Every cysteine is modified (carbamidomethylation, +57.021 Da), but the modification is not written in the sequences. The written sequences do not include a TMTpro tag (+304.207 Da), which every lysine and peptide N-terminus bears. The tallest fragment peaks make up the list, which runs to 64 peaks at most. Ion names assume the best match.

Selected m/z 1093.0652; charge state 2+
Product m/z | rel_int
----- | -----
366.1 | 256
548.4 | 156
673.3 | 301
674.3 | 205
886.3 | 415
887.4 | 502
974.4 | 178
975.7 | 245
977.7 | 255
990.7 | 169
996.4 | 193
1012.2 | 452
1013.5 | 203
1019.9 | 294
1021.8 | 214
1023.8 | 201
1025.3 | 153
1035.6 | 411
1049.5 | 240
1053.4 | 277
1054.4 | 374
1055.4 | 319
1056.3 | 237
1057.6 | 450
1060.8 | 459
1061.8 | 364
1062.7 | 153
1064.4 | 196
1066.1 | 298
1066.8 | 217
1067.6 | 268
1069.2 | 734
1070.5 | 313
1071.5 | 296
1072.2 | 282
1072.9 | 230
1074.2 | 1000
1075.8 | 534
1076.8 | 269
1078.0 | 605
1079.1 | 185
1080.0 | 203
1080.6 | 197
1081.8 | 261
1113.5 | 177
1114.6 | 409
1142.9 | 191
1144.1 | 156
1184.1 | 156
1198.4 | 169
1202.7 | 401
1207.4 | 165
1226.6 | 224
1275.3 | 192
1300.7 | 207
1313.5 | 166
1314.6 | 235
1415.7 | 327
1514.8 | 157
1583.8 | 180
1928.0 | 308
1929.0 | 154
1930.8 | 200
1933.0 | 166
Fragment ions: 886.3 -> y7, 1113.5 -> y10, 1226.6 -> y11, 1313.5 -> y12, 548.4 -> y10-H2O²⁺, 974.4 -> b7-H3PO4, 1583.8 -> b13-H3PO4, 673.3 -> b4-H2O or y5-NH3
Call: SLSVT[+79.9663]SLGGLPVWEAER - 40%; or SLS[+79.9663]VTSLGGLPVWEAER - 30%; or S[+79.9663]LSVTSLGGLPVWEAER - 20%; or something unlisted - 10%
The peaks do not settle the modification site.
From protein: Glycogen [starch] synthase, liver (Gys2, Q8VCB3)
Protein's organism: Mus musculus
Precursor neutral mass: 2184.116 Da

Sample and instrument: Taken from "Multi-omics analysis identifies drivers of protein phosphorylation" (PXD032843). Derived from Mus musculus. Sample conditions: strain: Collaborative Cross strains (mixed in multiplex); material: kidney; treatment: fasted 6 hours; extract: Fe-NTA phosphopeptide enrichment; multiplexed samples: male and female mice of 58 Collaborative Cross strains plus pooled reference. Protease for the digest: trypsin. Fragmentation technique: CID. Low-resolution MS/MS; allow 0.5 m/z on fragment masses.